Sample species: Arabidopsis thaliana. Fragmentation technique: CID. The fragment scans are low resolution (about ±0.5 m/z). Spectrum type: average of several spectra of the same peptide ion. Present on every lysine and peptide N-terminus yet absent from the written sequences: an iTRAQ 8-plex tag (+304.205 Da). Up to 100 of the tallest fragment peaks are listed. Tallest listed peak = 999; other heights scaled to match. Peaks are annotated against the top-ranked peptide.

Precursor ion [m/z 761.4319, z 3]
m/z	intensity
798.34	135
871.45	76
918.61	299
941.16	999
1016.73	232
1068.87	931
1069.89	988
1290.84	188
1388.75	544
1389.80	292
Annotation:
mz,ion
1016.73,b7
Hits:
* VLEEAGLKEDIGSASR, probability 60%